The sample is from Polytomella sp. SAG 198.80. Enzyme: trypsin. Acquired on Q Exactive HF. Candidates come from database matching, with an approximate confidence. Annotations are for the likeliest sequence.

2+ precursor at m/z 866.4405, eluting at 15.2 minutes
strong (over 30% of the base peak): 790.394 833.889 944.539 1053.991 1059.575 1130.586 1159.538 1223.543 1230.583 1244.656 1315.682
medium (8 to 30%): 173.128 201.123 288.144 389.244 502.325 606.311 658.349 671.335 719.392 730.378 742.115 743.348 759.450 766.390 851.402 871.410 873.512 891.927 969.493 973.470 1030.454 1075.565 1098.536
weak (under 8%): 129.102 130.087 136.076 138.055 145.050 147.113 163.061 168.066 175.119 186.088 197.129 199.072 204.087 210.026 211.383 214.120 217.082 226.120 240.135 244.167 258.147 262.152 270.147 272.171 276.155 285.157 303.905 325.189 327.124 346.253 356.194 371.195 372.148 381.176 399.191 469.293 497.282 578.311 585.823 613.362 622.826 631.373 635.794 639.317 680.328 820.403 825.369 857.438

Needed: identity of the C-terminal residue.
Lysine, symbol K.

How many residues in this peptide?
Residue count: 16.

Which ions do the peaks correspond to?
147.113: y1 | 276.155: y2 | 389.244: y3 | 502.325: y4 | 631.373: y5 | 759.450: y6 | 873.512: y7 | 944.539: y8 | 1059.575: y9 | 1244.656: y11 | 622.826: y11^2+ | 1315.682: y12 | 658.349: y12^2+ | 766.390: y14^2+ | 201.123: b2 | 1230.583: b12 | 129.102: y1-H2O | 130.087: y1-NH3 | 258.147: y2-H2O | 613.362: y5-H2O | 270.147: b3-H2O | 399.191: b4-H2O | 173.128: a2 | 857.438: p-H2O^2+

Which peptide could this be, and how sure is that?
SLSEAGQDANKELLEK
P(correct): 0.99
Alternative assignments: nothing close

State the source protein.
Uncharacterized protein (PPAR00522_LOCUS13675, A0A7S0YIY4, Polytomella parva), residues 212 to 227.

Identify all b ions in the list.
b2 and b12.